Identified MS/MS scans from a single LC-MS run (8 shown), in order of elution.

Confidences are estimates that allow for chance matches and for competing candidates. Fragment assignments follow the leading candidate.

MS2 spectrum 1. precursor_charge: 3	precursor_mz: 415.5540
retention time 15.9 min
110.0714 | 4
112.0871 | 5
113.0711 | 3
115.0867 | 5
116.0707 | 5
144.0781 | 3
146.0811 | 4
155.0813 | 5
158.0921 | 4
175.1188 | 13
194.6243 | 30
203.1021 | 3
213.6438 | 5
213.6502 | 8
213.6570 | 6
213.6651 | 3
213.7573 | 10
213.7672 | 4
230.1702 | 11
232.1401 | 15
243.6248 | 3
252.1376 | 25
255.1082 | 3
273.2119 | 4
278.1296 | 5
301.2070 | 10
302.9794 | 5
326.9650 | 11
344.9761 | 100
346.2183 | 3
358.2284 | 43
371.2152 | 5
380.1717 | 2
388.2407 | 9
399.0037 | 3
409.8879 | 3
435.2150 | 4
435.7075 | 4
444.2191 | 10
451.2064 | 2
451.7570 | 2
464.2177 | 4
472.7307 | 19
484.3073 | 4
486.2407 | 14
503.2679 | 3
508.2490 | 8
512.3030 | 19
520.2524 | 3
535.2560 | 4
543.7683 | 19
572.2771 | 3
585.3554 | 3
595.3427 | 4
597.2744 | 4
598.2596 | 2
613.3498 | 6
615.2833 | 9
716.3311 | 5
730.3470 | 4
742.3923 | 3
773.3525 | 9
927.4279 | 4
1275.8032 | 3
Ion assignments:
- 112.0871: imm R-NH3
- 155.0813: GP internal
- 158.0921: y1-NH3
- 175.1188: y1
- 194.6243: y3²⁺
- 230.1702: intact tag
- 232.1401: y2
- 243.6248: y4-NH3²⁺
- 252.1376: y4²⁺
- 273.2119: a1
- 301.2070: b1
- 358.2284: b2
- 371.2152: y3-NH3
- 388.2407: y3
- 435.2150: y8-H2O²⁺
- 435.7075: y8-NH3²⁺
- 444.2191: y8²⁺
- 464.2177: y9-NH3²⁺
- 472.7307: y9²⁺
- 484.3073: a4
- 486.2407: y4-NH3
- 503.2679: y4
- 512.3030: b4
- 585.3554: a5
- 595.3427: b5-H2O
- 613.3498: b5
- 615.2833: y5-NH3
- 716.3311: y6-NH3
- 742.3923: b6
- 773.3525: y7-NH3
- 927.4279: y9-NH3
First choice: [+229.1629]-AGPGTEDRGR (99%)
Modifications: a TMT 6/10/11-plex tag on the N-terminus
Calculated monoisotopic mass: 1243.6472 Da
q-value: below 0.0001
Precursor neutral mass: 1243.640 Da

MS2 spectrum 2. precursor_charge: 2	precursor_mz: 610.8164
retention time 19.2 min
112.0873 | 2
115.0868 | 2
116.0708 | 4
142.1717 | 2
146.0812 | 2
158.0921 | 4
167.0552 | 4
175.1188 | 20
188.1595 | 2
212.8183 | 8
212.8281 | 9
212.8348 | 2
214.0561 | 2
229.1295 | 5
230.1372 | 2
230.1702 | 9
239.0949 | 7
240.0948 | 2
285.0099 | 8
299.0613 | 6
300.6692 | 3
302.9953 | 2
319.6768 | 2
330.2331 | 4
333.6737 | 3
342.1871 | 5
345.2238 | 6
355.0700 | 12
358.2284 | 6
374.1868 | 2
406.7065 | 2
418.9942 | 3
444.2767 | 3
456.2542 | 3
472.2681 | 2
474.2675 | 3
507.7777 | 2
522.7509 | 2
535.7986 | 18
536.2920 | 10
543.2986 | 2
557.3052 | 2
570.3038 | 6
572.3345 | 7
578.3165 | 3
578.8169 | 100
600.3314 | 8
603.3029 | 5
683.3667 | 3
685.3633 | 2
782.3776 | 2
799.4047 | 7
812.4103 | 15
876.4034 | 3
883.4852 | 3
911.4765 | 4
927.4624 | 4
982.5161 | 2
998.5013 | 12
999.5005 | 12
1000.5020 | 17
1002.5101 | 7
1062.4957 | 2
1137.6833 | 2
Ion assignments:
- 112.0873: imm R-NH3
- 158.0921: y1-NH3
- 175.1188: y1
- 229.1295: y2-NH3
- 230.1372: y2-NH3 M+1
- 230.1702: intact tag
- 330.2331: a1
- 345.2238: y3
- 358.2284: b1
- 444.2767: a2
- 456.2542: y4-H2O
- 472.2681: b2
- 474.2675: y4
- 557.3052: y5-CH4SO
- 572.3345: a3
- 578.8169: p-CH4SO²⁺
- 600.3314: b3
- 683.3667: b4-CH4SO
- 685.3633: y6-CH4SO
- 799.4047: y7-CH4SO
- 812.4103: b5-CH4SO
- 876.4034: b5
- 911.4765: b6-CH4SO
- 982.5161: b7-CH4SO
First choice: [+229.1629]-QNQM[+15.9949]EVAR (95%)
Modifications: a TMT 6/10/11-plex tag on the N-terminus and oxidation on M4
Calculated monoisotopic mass: 1219.6182 Da
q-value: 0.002
Protein match: Ankyrin-1 (ANK1, A0A3Q2H0W2)
Precursor neutral mass: 1219.618 Da

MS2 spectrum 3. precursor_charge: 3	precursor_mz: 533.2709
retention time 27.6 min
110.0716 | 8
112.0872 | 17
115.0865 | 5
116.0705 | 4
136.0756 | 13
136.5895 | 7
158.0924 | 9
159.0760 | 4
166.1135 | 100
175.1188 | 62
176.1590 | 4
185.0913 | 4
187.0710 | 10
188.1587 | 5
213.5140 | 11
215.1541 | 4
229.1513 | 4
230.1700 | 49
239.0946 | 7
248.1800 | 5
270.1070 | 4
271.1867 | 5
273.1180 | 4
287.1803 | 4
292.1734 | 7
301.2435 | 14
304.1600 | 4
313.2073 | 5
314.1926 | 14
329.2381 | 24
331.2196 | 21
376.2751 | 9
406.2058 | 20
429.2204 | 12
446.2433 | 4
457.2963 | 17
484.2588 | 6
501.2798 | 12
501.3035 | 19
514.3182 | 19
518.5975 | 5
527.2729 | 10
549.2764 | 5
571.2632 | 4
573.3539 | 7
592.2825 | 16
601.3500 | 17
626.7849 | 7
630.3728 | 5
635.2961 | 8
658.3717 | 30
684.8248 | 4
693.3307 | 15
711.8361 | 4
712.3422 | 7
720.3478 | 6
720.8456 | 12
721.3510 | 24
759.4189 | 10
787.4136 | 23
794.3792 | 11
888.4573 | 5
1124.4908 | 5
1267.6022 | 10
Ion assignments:
- 112.0872: imm R-NH3
- 136.0756: imm Y
- 158.0924: y1-NH3
- 159.0760: GE-CO internal
- 166.1135: y2²⁺
- 175.1188: y1
- 187.0710: GE internal
- 230.1700: intact tag
- 273.1180: QGS internal
- 301.2435: a1
- 313.2073: y2-H2O
- 314.1926: y2-NH3
- 329.2381: b1
- 331.2196: y2
- 406.2058: y6²⁺
- 429.2204: y3-NH3
- 446.2433: y3
- 457.2963: b2
- 514.3182: b3
- 527.2729: p-H2O³⁺
- 571.2632: y10²⁺
- 573.3539: a4
- 592.2825: y4-NH3
- 601.3500: b4
- 626.7849: y11-NH3²⁺
- 630.3728: a5
- 635.2961: y11²⁺
- 658.3717: b5
- 693.3307: y5-NH3
- 759.4189: a6
- 787.4136: b6
- 794.3792: y6-NH3
- 888.4573: b7
- 1124.4908: y10-NH3
- 1267.6022: b10
First choice: [+229.1629]-VQGSGETTYDRR (99%)
Modifications: a TMT 6/10/11-plex tag on the N-terminus
Calculated monoisotopic mass: 1596.8059 Da
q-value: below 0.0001
Protein match: Apolipoprotein B (APOB, A0A3Q2HRX3)
Precursor neutral mass: 1596.791 Da

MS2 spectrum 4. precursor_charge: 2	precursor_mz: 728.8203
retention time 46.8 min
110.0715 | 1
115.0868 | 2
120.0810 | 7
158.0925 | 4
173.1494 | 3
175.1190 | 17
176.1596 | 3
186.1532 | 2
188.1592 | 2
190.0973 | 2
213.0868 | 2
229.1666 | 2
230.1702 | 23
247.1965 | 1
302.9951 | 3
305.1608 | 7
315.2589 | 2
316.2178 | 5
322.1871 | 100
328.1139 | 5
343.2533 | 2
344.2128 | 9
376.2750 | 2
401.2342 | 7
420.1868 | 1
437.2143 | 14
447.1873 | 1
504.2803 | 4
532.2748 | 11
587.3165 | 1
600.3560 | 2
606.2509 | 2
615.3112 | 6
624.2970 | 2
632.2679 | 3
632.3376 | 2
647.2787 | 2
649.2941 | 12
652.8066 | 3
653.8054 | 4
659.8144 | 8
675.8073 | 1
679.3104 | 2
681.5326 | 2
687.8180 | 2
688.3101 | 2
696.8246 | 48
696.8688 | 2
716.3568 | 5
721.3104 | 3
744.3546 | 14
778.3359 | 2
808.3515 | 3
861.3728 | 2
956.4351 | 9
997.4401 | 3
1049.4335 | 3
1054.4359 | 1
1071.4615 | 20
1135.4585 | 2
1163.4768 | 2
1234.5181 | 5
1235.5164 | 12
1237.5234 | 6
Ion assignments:
- 120.0810: imm F
- 158.0925: y1-NH3
- 175.1190: y1
- 213.0868: PD internal
- 230.1702: intact tag
- 305.1608: y2-NH3
- 316.2178: a1
- 322.1871: y2
- 328.1139: PDD internal
- 344.2128: b1
- 401.2342: b2
- 420.1868: y3-NH3
- 437.2143: y3
- 504.2803: a3
- 532.2748: b3
- 615.3112: b4-CH4SO
- 632.2679: y5-NH3
- 649.2941: y5
- 679.3104: b4
- 696.8246: p-CH4SO²⁺
- 744.3546: b5-CH4SO
- 778.3359: y6
- 808.3515: b5
- 861.3728: y7-CH4SO
- 956.4351: b7-CH4SO
- 1049.4335: y9-CH4SO
- 1071.4615: b8-CH4SO
- 1135.4585: b8
First choice: [+229.1629]-NGMM[+15.9949]EPDDFR (95%)
Modifications: a TMT 6/10/11-plex tag on the N-terminus and oxidation on M4
Calculated monoisotopic mass: 1455.6325 Da
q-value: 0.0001
Protein match: Actinin alpha 3 (ACTN3, E7D103)
Precursor neutral mass: 1455.626 Da

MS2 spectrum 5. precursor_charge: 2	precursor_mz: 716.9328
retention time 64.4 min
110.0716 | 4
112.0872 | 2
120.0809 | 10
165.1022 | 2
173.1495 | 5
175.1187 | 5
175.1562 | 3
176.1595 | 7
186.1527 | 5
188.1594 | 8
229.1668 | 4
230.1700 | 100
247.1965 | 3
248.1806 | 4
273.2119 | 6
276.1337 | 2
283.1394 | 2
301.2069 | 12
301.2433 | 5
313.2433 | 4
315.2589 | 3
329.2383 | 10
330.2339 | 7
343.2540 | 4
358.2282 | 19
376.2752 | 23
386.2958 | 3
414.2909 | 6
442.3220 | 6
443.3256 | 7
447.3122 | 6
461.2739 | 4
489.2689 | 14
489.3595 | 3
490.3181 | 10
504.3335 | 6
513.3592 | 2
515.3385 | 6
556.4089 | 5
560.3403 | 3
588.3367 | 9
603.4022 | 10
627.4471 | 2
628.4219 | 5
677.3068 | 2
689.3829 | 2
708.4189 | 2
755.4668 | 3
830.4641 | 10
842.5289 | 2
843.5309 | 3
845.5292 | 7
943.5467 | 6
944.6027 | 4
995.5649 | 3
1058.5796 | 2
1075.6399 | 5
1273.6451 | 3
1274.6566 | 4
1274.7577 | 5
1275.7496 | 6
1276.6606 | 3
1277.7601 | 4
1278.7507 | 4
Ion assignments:
- 230.1700: intact tag
- 330.2339: a1
- 358.2282: b1
- 376.2752: y1
- 461.2739: a2
- 489.2689: b2
- 490.3181: y2
- 560.3403: a3
- 588.3367: b3
- 603.4022: y3
- 708.4189: p-NH3²⁺
- 830.4641: b5
- 845.5292: y5
- 943.5467: b6
- 944.6027: y6
- 1075.6399: y7
First choice: [+229.1629]-QMVEILNK[+229.1629] (99%)
Modifications: a TMT 6/10/11-plex tag on the N-terminus and a TMT 6/10/11-plex tag on K8
Calculated monoisotopic mass: 1431.8525 Da
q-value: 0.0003
Precursor neutral mass: 1431.851 Da

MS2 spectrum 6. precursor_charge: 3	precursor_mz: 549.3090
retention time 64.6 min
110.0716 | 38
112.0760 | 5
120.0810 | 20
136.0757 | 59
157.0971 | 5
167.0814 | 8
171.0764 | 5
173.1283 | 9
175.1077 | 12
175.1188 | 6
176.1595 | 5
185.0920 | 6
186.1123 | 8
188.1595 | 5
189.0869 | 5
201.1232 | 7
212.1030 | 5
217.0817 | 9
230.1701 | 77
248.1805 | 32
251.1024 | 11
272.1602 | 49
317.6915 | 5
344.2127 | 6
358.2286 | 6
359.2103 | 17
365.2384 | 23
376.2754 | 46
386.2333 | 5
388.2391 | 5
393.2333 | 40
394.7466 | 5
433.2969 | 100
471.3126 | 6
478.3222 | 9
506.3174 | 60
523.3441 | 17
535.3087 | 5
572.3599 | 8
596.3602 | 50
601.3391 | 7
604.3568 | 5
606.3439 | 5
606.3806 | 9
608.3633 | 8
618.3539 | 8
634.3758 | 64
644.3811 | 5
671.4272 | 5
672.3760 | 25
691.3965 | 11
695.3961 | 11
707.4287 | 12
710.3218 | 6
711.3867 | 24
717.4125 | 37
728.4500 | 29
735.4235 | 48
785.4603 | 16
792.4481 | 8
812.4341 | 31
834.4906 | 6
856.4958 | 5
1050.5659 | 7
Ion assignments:
- 136.0757: imm Y
- 173.1283: TV-CO internal
- 189.0869: TD-CO internal
- 201.1232: TV internal
- 217.0817: TD internal
- 230.1701: intact tag
- 365.2384: a1
- 376.2754: y1
- 393.2333: b1
- 433.2969: y2
- 478.3222: a2
- 506.3174: b2
- 596.3602: y3
- 606.3806: a3
- 634.3758: b3
- 707.4287: a4
- 711.3867: y4
- 717.4125: b4-H2O
- 735.4235: b4
- 812.4341: y5
- 834.4906: b5
- 1050.5659: b7
First choice: [+229.1629]-YLQTVTDYGK[+229.1629] (99%)
Modifications: a TMT 6/10/11-plex tag on the N-terminus and a TMT 6/10/11-plex tag on K10
Calculated monoisotopic mass: 1644.9129 Da
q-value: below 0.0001
Protein match: Apolipoprotein A-II (APOA2, P83704)
Precursor neutral mass: 1644.905 Da

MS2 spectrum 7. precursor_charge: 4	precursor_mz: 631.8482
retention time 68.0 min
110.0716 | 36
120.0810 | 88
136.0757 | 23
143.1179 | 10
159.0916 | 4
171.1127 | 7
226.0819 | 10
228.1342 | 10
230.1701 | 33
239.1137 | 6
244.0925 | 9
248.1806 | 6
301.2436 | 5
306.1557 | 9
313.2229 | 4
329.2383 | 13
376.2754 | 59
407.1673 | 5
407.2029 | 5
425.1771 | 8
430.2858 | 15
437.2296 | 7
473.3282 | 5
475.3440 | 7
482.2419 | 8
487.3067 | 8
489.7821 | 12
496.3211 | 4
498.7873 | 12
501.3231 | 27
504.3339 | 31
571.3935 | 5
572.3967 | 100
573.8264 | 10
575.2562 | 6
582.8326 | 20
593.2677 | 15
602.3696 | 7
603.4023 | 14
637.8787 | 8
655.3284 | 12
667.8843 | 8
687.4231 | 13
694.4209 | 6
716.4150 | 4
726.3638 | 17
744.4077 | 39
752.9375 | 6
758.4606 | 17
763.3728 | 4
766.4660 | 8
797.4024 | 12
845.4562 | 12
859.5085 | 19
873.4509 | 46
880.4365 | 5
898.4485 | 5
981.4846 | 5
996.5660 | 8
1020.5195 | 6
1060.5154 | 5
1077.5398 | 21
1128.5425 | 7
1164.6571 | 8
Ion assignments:
- 110.0716: imm H
- 120.0810: imm F
- 143.1179: GI-CO internal
- 171.1127: GI internal
- 226.0819: EN-H2O internal
- 228.1342: GIG internal
- 230.1701: intact tag
- 239.1137: HT internal
- 244.0925: EN internal
- 301.2436: a1
- 306.1557: PAH internal
- 329.2383: b1
- 376.2754: y1
- 407.2029: PAHT internal
- 425.1771: HTAD internal
- 430.2858: b2
- 473.3282: a3
- 475.3440: y2
- 489.7821: y7-H2O²⁺
- 498.7873: y7²⁺
- 501.3231: b3
- 572.3967: y3
- 573.8264: y9-H2O²⁺
- 582.8326: y9²⁺
- 593.2677: PAHTAD internal
- 667.8843: y11²⁺
- 687.4231: y4
- 716.4150: a5
- 744.4077: b5
- 752.9375: y13²⁺
- 758.4606: y5
- 845.4562: a6
- 859.5085: y6
- 873.4509: b6
- 996.5660: y7
- 1020.5195: b7
- 1060.5154: b8-NH3
- 1077.5398: b8
- 1164.6571: y9
First choice: [+229.1629]-VTAENEFGIGLPAHTADPVK[+229.1629] (99%)
Modifications: a TMT 6/10/11-plex tag on the N-terminus and a TMT 6/10/11-plex tag on K20
Calculated monoisotopic mass: 2523.3739 Da
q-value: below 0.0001
Protein match: Titin (TTN, A0A5F5PKC5)
Precursor neutral mass: 2523.364 Da
Another precursor seems to contribute: [+229.1629]-YFDAATTEYVQK[+229.1629]/3 at m/z 632.00, with y2 504.3339, y3 603.4023, b3 655.3284, b4 726.3638, y4 766.4660, b5 797.4024, b6 898.4485, b8 1128.5425

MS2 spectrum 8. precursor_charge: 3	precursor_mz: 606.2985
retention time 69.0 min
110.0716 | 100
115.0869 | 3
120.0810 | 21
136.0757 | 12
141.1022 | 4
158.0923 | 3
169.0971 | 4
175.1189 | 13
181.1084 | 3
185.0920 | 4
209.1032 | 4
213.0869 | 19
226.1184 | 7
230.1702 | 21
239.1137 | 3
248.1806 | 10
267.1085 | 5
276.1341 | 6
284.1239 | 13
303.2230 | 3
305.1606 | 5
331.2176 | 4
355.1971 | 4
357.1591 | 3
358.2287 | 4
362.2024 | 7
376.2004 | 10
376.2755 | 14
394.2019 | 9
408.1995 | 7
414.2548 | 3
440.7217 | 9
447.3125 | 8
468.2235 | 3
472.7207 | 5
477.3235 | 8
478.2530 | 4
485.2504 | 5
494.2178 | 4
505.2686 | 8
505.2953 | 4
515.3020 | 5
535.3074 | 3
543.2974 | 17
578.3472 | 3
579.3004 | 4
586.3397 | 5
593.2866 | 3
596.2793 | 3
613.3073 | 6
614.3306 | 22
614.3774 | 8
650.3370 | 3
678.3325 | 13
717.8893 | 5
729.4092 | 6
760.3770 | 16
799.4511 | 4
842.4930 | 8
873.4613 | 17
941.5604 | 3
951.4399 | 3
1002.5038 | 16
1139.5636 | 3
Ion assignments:
- 110.0716: imm H
- 120.0810: imm F
- 136.0757: imm Y
- 158.0923: y1-NH3
- 175.1189: y1
- 181.1084: AH-CO internal
- 209.1032: AH internal
- 230.1702: intact tag
- 239.1137: HE-CO internal
- 267.1085: HE internal
- 276.1341: FQ internal
- 303.2230: a1
- 305.1606: y2-NH3
- 331.2176: b1
- 408.1995: b5²⁺
- 414.2548: b2-CH4SO
- 468.2235: y3-NH3
- 472.7207: b6²⁺
- 478.2530: b2
- 485.2504: y3
- 543.2974: b3-CH4SO
- 579.3004: a3
- 596.2793: y4-NH3
- 613.3073: y4
- 614.3306: b4-CH4SO
- 650.3370: a4
- 678.3325: b4
- 760.3770: y5
- 873.4613: y6
- 1002.5038: y7
- 1139.5636: y8
First choice: [+229.1629]-TM[+15.9949]EAHELFQYFR (99%)
Modifications: a TMT 6/10/11-plex tag on the N-terminus and oxidation on M2
Calculated monoisotopic mass: 1815.8817 Da
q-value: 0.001
Protein match: Long-chain-fatty-acid--CoA ligase (ACSL1, A0A9L0S9A9)
Precursor neutral mass: 1815.874 Da

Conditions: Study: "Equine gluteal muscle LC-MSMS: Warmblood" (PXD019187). Organism of origin: Equus caballus. The study asks which molecular changes drive myofibrillar myopathy (MFM) in Warmblood horses. Gluteus medius biopsies from 5 MFM and 4 control Warmblood horses were profiled by TMT10 quantitative proteomics alongside a separate mRNA-seq dataset. Sample conditions: strain: Warmblood; material: gluteus medius muscle; mixed groups: myofibrillar myopathy and control horses in one TMT10 set; extract: RIPA buffer protein extract, tryptic peptides. Digested with trypsin. Source instrument: Q Exactive HF.